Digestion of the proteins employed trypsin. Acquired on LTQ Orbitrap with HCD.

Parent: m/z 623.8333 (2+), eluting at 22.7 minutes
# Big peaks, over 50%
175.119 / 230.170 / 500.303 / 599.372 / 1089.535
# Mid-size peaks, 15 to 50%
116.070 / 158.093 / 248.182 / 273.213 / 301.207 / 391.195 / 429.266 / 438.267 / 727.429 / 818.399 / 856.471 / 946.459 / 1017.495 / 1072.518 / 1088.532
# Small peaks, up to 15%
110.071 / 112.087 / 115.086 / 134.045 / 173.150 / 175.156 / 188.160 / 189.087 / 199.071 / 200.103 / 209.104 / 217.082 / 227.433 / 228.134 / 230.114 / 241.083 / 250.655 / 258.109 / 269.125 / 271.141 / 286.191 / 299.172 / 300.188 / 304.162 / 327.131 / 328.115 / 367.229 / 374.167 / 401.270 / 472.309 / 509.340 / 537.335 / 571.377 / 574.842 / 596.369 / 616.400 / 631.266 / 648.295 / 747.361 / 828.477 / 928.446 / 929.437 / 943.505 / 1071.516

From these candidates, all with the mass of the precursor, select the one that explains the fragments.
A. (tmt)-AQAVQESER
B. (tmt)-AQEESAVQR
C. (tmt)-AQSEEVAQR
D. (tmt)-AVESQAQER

A, (tmt)-AQAVQESER.

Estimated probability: 99%
Peaks accounted for:
y1 175.119
y2 304.162
y3 391.195
y5 648.295
y6 747.361
y7 818.399
y8 946.459
b1 301.207
b2 429.266
b3 500.303
b4 599.372
b5 727.429
b6 856.471
b7 943.505
y1-NH3 158.093
y3-NH3 374.167
y5-NH3 631.266
y8-H2O 928.446
y8-NH3 929.437
a1 273.213
a2 401.270
a3 472.309
a4 571.377
a6 828.477
internal-ES-CO 189.087
internal-ES-H2O 199.071
internal-QA 200.103
internal-ES 217.082
internal-VQ 228.134
internal-QE-CO 230.114
internal-QE 258.109
internal-QAV 299.172
immonium R-NH3 112.087
whole tag 230.170